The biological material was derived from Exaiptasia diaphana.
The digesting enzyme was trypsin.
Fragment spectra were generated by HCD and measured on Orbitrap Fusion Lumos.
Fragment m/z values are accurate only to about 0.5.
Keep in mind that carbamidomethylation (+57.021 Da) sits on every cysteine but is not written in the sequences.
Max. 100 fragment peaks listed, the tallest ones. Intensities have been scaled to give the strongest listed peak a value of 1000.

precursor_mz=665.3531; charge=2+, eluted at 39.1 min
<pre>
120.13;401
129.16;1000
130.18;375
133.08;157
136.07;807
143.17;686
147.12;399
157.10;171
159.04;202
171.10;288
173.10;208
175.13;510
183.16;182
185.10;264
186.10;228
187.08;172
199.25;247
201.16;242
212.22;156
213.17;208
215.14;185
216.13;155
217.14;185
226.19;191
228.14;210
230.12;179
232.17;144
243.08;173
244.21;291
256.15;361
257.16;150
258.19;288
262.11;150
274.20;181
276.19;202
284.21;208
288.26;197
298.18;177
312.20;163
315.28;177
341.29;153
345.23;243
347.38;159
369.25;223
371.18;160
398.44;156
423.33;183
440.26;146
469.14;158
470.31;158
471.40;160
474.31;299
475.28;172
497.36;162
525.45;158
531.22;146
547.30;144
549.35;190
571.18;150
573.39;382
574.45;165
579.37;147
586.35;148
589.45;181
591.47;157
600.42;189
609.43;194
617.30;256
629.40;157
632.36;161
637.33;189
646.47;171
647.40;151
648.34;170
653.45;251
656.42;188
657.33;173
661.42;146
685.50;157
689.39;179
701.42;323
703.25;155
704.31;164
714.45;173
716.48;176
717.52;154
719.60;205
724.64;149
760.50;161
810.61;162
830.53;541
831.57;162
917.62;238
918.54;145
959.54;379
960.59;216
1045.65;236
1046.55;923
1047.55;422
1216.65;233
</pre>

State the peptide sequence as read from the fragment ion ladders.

The precursor at m/z 665.3531, charge 2+, has a neutral mass of 1328.692 Da.

Starting from water plus a proton (19.018), the y series reads from the C-terminus:
y1 175.13: +156.11 = R
y2 274.20: +99.07 = V
y3 345.23: +71.03 = A
y4 474.31: +129.08 = E
y5 573.39: +99.08 = V
y6 701.42: +128.03 = K/Q
y7 830.53: +129.11 = E
y8 959.54: +129.01 = E
y9 1046.55: +87.01 = S
y11 1216.65: +170.10 = a gap that fits A + V, or G + L/I (order open)
MH+ minus the last y ion: 113.05 = L/I

b series read N-terminus first; origin at a proton (1.007):
b2 171.10: +170.09 = a gap that fits A + V, or G + L/I (order open)
b3 284.21: +113.11 = L/I
b4 371.18: +86.97 = S
b6 629.40: +258.22 = tentatively E + E

From b 171.10, y 1216.65 and the neutral mass: 57.04 = G

Matched to LGLSEEQVEAVR, 1328.694 Da calc. The masses do not tell L from I or K from Q, so that choice is not read from the ladders.

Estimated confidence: 99%
Explained peaks: y9+ 1046.55 | a2+ 143.17 | y7+ 830.53 | y1+ 175.13 | y9+ isotope 1047.55 | y5+ 573.39 | y8+ 959.54 | a3+ 256.15 | y6+ 701.42 | y4+ 474.31 | b2+ 171.10 | y3+ 345.23 | y11+ 1216.65 | y8+ isotope 960.59 | b3+ 284.21 | parent-H2O++ 656.42 | y2+ 274.20 | y1-H2O+ 157.10 | y5+ isotope 574.45 | y7+ isotope 831.57 | b4+ 371.18 | b6+ 629.40